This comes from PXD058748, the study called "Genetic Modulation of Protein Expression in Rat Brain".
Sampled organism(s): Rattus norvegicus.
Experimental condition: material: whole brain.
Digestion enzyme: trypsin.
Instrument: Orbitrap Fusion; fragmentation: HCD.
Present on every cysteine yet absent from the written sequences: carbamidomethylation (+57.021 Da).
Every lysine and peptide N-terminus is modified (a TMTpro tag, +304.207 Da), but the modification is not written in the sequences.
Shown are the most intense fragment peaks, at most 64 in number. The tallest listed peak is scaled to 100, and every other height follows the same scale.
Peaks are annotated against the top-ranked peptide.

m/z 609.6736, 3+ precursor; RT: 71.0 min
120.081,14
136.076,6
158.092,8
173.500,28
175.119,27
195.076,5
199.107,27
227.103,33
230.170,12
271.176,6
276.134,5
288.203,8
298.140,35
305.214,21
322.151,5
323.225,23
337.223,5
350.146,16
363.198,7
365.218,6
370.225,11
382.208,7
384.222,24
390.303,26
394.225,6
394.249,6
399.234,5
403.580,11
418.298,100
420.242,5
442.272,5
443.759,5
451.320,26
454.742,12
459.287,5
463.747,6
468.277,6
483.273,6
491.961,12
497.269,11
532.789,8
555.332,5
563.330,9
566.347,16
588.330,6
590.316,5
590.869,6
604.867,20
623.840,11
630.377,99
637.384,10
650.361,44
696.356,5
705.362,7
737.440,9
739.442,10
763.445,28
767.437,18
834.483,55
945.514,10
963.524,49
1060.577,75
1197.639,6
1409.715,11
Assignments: immonium F = 120.08, y1-NH3 = 158.09, y1 = 175.12, internal-PE-CO = 199.11, internal-PE = 227.10, y2-NH3 = 271.18, internal-FQ = 276.13, y2 = 288.20, internal-PEA = 298.14, whole tag = 305.21, internal-PDH = 350.15, b4^2+ = 384.22, a1 = 390.30, y3-NH3 = 399.23, b1 = 418.30, b6^2+ = 497.27, b7^2+ = 532.79, y4 = 563.33, y10-H2O^2+ = 590.32, b9-H2O^2+ = 623.84, b3 = 630.38, y5 = 650.36, y12-H2O^2+ = 696.36, y12^2+ = 705.36, a4 = 739.44, y6 = 763.45, b4 = 767.44, y7 = 834.48, y8-H2O = 945.51, y8 = 963.52, y9 = 1060.58, y10 = 1197.64, y12 = 1409.72
Shortlist:
- IPDHPEALSFQIR (very high)
Modified residues: only the fixed ones
Theoretical neutral mass: 1826.0011 Da
Matched intensity: 73%
Backbone bonds with an ion: 10 of 12
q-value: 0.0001
Neutral mass: 1825.999 Da